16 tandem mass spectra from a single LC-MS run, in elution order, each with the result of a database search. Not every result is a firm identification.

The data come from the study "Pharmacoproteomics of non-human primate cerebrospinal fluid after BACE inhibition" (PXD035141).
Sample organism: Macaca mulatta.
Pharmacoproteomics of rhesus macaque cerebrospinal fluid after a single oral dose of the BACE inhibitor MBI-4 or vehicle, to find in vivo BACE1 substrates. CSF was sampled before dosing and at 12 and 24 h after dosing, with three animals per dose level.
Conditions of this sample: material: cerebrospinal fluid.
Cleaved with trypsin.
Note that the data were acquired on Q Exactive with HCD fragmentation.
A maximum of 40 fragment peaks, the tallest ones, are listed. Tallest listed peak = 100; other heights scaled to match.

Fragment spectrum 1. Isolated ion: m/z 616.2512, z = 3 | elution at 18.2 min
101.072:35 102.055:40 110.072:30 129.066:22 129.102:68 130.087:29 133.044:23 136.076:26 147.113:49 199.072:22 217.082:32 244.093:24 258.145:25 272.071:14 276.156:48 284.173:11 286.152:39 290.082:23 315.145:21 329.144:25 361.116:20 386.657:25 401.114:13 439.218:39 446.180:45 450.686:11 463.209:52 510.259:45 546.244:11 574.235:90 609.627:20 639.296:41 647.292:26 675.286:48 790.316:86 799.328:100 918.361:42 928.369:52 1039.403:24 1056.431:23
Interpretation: REC(+57.02)QTDQEC(+57.02)EAYEK at M+1
Est. probability: 99%
Also possible: none in contention
Ion assignments: 147.113 -> y1+; 276.156 -> y2+; 439.218 -> y3+; 510.259 -> y4+; 639.296 -> y5+; 799.328 -> y6+; 928.369 -> y7+; 1056.431 -> y8+; 286.152 -> b2+; 446.180 -> b3+; 574.235 -> b4+; 675.286 -> b5+; 790.316 -> b6+; 918.361 -> b7+; 129.102 -> y1-H2O+; 130.087 -> y1-NH3+; 258.145 -> y2-H2O+; 1039.403 -> y8-NH3+; 329.144 -> b5-H2O++; 386.657 -> b6-H2O++; 450.686 -> b7-H2O++; 546.244 -> a4+; 647.292 -> a5+; 199.072 -> internal-TD-H2O; 217.082 -> internal-TD; 244.093 -> internal-DQ; 272.071 -> internal-EC(+57.02)-H2O; 290.082 -> internal-EC(+57.02); 361.116 -> internal-C(+57.02)EA; 101.072 -> Imm-Q; 102.055 -> Imm-E; 133.044 -> Imm-C(cam); 136.076 -> Imm-Y

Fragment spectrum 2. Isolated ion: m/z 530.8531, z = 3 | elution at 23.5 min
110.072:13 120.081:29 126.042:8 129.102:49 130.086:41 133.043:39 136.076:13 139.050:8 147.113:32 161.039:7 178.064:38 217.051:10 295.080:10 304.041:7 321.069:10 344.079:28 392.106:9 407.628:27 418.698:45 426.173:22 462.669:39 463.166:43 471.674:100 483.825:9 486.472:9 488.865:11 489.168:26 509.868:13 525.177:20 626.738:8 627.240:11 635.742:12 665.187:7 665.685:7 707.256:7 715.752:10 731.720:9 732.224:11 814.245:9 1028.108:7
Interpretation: C(+57.02)C(+57.02)AAADPHEC(+57.02)YAK with a calcium ion in place of two protons (+37.947 Da); the site is not settled
Est. probability: 40%
Also possible: none in contention
Ion assignments: 147.113 -> y1+; 471.674 -> y7++; 635.742 -> y11++; 715.752 -> y12++; 321.069 -> b2+; 392.106 -> b3+; 129.102 -> y1-H2O+; 130.086 -> y1-NH3+; 462.669 -> y7-H2O++; 463.166 -> y7-NH3++; 626.738 -> y11-H2O++; 627.240 -> y11-NH3++; 707.256 -> y12-NH3++; 133.043 -> a1+; 525.177 -> precursor-NH3+++; 110.072 -> Imm-H; 136.076 -> Imm-Y

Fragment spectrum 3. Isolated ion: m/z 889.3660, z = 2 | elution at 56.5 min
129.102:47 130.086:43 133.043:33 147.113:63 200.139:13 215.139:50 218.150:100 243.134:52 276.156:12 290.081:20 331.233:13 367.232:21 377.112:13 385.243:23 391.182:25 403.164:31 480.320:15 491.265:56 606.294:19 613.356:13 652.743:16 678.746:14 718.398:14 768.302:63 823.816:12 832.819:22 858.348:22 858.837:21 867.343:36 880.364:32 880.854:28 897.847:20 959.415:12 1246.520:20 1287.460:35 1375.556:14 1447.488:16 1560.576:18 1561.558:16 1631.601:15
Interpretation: IEC(+57.02)ESAETTEDC(+57.02)IAK and a sodium ion in place of a proton (+21.982 Da), position not fixed by the fragments
Est. probability: 90%
Also possible: none in contention
Ion assignments: 147.113 -> y1+; 218.150 -> y2+; 331.233 -> y3+; 491.265 -> y4+; 606.294 -> y5+; 858.348 -> y7+; 959.415 -> y8+; 1246.520 -> y11+; 1375.556 -> y12+; 768.302 -> y13++; 832.819 -> y14++; 243.134 -> b2+; 403.164 -> b3+; 1287.460 -> b11+; 1447.488 -> b12+; 1560.576 -> b13+; 1631.601 -> b14+; 129.102 -> y1-H2O+; 130.086 -> y1-NH3+; 200.139 -> y2-H2O+; 823.816 -> y14-H2O++; 215.139 -> a2+; 880.364 -> precursor-H2O++; 880.854 -> precursor-NH3++; 290.081 -> internal-EC(+57.02); 377.112 -> internal-C(+57.02)ES; 133.043 -> Imm-C(cam)

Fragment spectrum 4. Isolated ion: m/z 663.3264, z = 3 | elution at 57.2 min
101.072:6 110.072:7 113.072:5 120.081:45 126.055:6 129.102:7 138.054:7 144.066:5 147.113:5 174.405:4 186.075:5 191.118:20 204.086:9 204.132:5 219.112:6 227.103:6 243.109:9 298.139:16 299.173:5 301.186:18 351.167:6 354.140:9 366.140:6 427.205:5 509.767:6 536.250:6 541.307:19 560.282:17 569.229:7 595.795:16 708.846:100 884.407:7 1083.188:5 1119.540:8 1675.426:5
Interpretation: GAGGQSIPEAPTGDHAPAPTR at M+1
Est. probability: 90%
Also possible: none in contention
Ion assignments: 541.307 -> y5+; 1119.540 -> y11+; 560.282 -> y11++; 595.795 -> y12++; 708.846 -> y14++; 243.109 -> b4+; 354.140 -> b5-NH3+; 101.072 -> a2+; 227.103 -> internal-PE; 298.139 -> internal-PEA; 110.072 -> Imm-H

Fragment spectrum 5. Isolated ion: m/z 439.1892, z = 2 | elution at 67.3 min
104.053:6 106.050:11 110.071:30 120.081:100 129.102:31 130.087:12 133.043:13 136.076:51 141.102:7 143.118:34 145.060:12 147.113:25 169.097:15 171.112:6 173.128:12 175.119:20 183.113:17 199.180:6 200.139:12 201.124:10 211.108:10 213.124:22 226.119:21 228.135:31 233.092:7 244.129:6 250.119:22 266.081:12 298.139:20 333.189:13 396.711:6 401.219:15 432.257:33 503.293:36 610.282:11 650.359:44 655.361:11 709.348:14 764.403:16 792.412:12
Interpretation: (+43.01)-TVAPAEC(+57.02)S
Est. probability: 40%
Also possible: none in contention
Ion assignments: 106.050 -> y1+; 266.081 -> y2+; 145.060 -> b1+; 244.129 -> b2+; 226.119 -> b2-H2O+; 133.043 -> Imm-C(cam)

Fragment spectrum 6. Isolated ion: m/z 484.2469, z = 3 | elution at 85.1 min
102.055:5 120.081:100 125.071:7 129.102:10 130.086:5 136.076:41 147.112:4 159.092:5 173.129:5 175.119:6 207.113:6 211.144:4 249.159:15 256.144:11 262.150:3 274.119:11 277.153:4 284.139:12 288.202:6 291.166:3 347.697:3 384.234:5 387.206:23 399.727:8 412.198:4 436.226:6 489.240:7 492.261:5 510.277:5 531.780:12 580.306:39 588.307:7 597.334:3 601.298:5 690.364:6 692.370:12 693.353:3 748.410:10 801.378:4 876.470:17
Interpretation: GSFPWQAK(+57.02)MVSR
Est. probability: 75%
Also possible: none in contention
Ion assignments: 175.119 -> y1+; 262.150 -> y2+; 492.261 -> y4+; 748.410 -> y6+; 876.470 -> y7+; 531.780 -> y8++; 580.306 -> y9++; 387.206 -> y9+++; 436.226 -> y10+++; 274.119 -> b3-H2O+; 256.144 -> internal-PW-CO; 284.139 -> internal-PW; 412.198 -> internal-PWQ; 120.081 -> Imm-F; 159.092 -> Imm-W

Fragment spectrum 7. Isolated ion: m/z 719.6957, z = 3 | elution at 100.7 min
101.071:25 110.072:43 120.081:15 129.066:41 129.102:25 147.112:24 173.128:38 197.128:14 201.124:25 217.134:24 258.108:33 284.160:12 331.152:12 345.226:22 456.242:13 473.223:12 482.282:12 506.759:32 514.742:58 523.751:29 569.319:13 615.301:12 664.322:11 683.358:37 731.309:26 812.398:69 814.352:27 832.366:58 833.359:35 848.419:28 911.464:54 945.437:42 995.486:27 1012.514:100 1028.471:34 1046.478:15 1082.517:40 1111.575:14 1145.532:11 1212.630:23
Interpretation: (+43.01)-MRPSTDTITVTVENSHGLR
Est. probability: 85%
Also possible: none in contention
Ion assignments: 345.226 -> y3+; 482.282 -> y4+; 569.319 -> y5+; 683.358 -> y6+; 812.398 -> y7+; 911.464 -> y8+; 456.242 -> y8++; 1012.514 -> y9+; 506.759 -> y9++; 1111.575 -> y10+; 1212.630 -> y11+; 331.152 -> b2+; 731.309 -> b6+; 832.366 -> b7+; 945.437 -> b8+; 473.223 -> b8++; 1046.478 -> b9+; 523.751 -> b9++; 995.486 -> y9-NH3+; 814.352 -> b7-H2O+; 1028.471 -> b9-H2O+; 514.742 -> b9-H2O++; 615.301 -> b11-NH3++; 173.128 -> internal-TV-CO; 201.124 -> internal-TV; 110.072 -> Imm-H

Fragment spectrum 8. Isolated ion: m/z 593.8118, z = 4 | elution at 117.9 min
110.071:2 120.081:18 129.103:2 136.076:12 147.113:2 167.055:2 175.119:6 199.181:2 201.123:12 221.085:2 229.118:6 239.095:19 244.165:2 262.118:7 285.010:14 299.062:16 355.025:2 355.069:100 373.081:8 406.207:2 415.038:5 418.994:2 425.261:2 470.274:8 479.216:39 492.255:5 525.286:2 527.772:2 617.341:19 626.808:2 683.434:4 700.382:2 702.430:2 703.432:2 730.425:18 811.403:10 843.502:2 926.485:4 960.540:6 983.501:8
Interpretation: RDVVFLIDGSQSAGPEFQHIR at M+1
Est. probability: 99%
Also possible: none in contention
Ion assignments: 175.119 -> y1+; 425.261 -> y3+; 700.382 -> y5+; 926.485 -> y7+; 983.501 -> y8+; 492.255 -> y8++; 527.772 -> y9++; 470.274 -> b4+; 617.341 -> b5+; 730.425 -> b6+; 843.502 -> b7+; 406.207 -> y6-H2O++; 626.808 -> y11-NH3++; 702.430 -> a6+; 110.071 -> Imm-H; 120.081 -> Imm-F; 703.432 -> a6+ M+1

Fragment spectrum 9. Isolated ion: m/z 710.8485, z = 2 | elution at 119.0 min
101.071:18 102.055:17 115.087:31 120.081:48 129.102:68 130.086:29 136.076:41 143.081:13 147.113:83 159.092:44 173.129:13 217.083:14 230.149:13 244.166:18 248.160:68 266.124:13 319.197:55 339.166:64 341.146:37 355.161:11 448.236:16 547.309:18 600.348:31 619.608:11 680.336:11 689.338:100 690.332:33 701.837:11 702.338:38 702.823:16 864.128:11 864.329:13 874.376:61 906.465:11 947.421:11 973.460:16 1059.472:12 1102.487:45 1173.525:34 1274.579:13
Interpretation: (+43.01)-WERPFDVEATK
Est. probability: 85%
Also possible: none in contention
Ion assignments: 147.113 -> y1+; 248.160 -> y2+; 319.197 -> y3+; 448.236 -> y4+; 547.309 -> y5+; 906.465 -> y8+; 874.376 -> b6+; 973.460 -> b7+; 1102.487 -> b8+; 1173.525 -> b9+; 1274.579 -> b10+; 129.102 -> y1-H2O+; 130.086 -> y1-NH3+; 230.149 -> y2-H2O+; 701.837 -> precursor-H2O++; 702.338 -> precursor-NH3++; 102.055 -> Imm-E; 120.081 -> Imm-F; 159.092 -> Imm-W

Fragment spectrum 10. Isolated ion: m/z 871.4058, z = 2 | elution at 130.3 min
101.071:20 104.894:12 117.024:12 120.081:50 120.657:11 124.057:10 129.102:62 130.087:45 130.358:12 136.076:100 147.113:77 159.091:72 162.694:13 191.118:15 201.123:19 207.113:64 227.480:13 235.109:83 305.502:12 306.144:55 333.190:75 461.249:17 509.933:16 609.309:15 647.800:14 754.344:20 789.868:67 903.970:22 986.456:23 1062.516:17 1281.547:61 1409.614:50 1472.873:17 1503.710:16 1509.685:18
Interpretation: YAASSYLSLTSDQWK + a sodium ion in place of a proton (+21.982 Da) (site open)
Est. probability: 90%
Also possible: none in contention
Ion assignments: 147.113 -> y1+; 333.190 -> y2+; 461.249 -> y3+; 986.456 -> y8+; 754.344 -> y13++; 789.868 -> y14++; 235.109 -> b2+; 306.144 -> b3+; 1281.547 -> b12+; 1409.614 -> b13+; 129.102 -> y1-H2O+; 130.087 -> y1-NH3+; 207.113 -> a2+; 201.123 -> internal-LS; 101.071 -> Imm-Q; 136.076 -> Imm-Y; 159.091 -> Imm-W

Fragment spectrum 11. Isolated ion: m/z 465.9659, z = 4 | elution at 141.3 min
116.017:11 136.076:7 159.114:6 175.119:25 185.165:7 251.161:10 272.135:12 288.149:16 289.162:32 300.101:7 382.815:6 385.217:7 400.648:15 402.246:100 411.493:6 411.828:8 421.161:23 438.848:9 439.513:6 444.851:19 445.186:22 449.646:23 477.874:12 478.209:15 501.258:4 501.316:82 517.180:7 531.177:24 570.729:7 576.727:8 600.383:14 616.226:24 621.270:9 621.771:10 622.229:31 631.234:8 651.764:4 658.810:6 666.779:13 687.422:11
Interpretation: RMPC(+57.02)AEDYLSVVLNR with a calcium ion in place of two protons (+37.947 Da) (unlocalised)
Est. probability: 90%
Also possible: none in contention
Ion assignments: 175.119 -> y1+; 289.162 -> y2+; 402.246 -> y3+; 501.316 -> y4+; 251.161 -> y4++; 600.383 -> y5+; 658.810 -> y11++; 288.149 -> b2+; 449.646 -> b7++; 531.177 -> b8++; 631.234 -> b10++; 272.135 -> y2-NH3+; 385.217 -> y3-NH3+; 622.229 -> b10-H2O++; 136.076 -> Imm-Y

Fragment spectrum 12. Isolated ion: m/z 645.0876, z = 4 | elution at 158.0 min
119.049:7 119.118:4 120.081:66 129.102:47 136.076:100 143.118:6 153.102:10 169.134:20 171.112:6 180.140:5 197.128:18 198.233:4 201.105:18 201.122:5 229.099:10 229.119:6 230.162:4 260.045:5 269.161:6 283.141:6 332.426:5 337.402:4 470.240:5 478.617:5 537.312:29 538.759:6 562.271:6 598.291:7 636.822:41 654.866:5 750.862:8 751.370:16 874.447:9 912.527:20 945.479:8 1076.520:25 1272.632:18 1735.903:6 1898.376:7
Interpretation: KLPLQANFYPMPVMAYIQDAHK at M+2
Est. probability: 90%
Also possible: none in contention
Ion assignments: 470.240 -> y4+; 598.291 -> y5+; 874.447 -> y7+; 945.479 -> y8+; 1076.520 -> y9+; 538.759 -> y9++; 1272.632 -> y11+; 636.822 -> y11++; 750.862 -> y13++; 912.527 -> b8+; 129.102 -> y1-H2O+; 169.134 -> internal-PV-CO; 197.128 -> internal-PV; 201.105 -> internal-PM-CO; 229.099 -> internal-PM; 562.271 -> internal-PVMAY; 120.081 -> Imm-F; 136.076 -> Imm-Y; 751.370 -> y13++ M+1

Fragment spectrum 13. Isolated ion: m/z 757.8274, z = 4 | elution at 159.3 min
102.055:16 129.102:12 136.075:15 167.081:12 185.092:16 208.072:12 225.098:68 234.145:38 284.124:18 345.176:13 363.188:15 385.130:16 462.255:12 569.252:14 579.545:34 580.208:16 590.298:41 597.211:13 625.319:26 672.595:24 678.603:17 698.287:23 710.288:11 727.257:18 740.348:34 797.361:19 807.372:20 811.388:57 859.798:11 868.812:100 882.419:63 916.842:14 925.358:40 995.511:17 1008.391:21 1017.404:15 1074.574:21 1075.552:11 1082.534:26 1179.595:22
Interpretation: SHC(+57.02)LAEVENDEMPADLPSLAADYVESK plus a calcium ion in place of two protons (+37.947 Da), site not determined
Est. probability: 90%
Also possible: none in contention
Ion assignments: 234.145 -> y2+; 363.188 -> y3+; 462.255 -> y4+; 625.319 -> y5+; 740.348 -> y6+; 811.388 -> y7+; 882.419 -> y8+; 995.511 -> y9+; 1082.534 -> y10+; 1179.595 -> y11+; 590.298 -> y11++; 807.372 -> y15++; 225.098 -> b2+; 385.130 -> b3+; 569.252 -> b5+; 698.287 -> b6+; 797.361 -> b7+; 868.812 -> b15++; 925.358 -> b16++; 1017.404 -> b18++; 129.102 -> y1-H2O+; 345.176 -> y3-H2O+; 859.798 -> b15-H2O++; 916.842 -> b16-NH3++; 1008.391 -> b18-H2O++; 167.081 -> internal-PS-H2O; 185.092 -> internal-PS; 102.055 -> Imm-E; 136.075 -> Imm-Y

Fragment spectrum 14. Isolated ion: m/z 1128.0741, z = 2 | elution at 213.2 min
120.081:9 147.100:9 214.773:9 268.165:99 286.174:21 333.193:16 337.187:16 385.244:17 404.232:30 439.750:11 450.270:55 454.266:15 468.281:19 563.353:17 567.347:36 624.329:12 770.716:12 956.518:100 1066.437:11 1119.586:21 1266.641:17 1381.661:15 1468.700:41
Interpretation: ATLVC(+57.02)QISDFYPGAVEVAWK at M+1
Est. probability: 90%
Also possible: none in contention
Ion assignments: 333.193 -> y2+; 404.232 -> y3+; 956.518 -> y9+; 1119.586 -> y10+; 1266.641 -> y11+; 1381.661 -> y12+; 1468.700 -> y13+; 286.174 -> b3+; 385.244 -> b4+; 268.165 -> b3-H2O+; 120.081 -> Imm-F

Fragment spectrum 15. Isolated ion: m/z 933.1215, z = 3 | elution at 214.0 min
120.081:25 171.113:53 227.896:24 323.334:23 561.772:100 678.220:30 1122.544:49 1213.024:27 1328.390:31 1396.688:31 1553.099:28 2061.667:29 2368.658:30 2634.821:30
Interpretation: VAVPEFVWLAAC(+57.02)C(+57.02)AVP(+15.99)GGGWAMGFVK at M+2
Est. probability: 30%
Also possible: VAVPEFVWLAAC(+57.02)C(+57.02)AVPGGGWAM(+15.99)GFVK at M+2 [30%]
Ion assignments, assuming the first: 1122.544 -> y11+; 561.772 -> y11++; 171.113 -> b2+; 120.081 -> Imm-F

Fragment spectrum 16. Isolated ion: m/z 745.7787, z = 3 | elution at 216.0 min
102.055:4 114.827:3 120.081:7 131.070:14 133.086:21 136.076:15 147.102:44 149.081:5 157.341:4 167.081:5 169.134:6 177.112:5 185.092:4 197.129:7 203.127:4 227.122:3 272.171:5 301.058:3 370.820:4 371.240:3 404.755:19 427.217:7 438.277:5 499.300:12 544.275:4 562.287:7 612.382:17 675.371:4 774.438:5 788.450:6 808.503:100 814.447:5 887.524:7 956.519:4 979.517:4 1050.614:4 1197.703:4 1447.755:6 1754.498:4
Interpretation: VPSYTLILPSLELPVLQVPR at M+1
Est. probability: 90%
Also possible: none in contention
Ion assignments: 272.171 -> y2+; 371.240 -> y3+; 499.300 -> y4+; 612.382 -> y5+; 808.503 -> y7+; 404.755 -> y7++; 197.129 -> b2+; 774.438 -> b7+; 887.524 -> b8+; 169.134 -> a2+; 167.081 -> internal-PS-H2O; 185.092 -> internal-PS; 427.217 -> internal-PSLE; 562.287 -> internal-PSYTL; 675.371 -> internal-PSYTLI; 102.055 -> Imm-E; 136.076 -> Imm-Y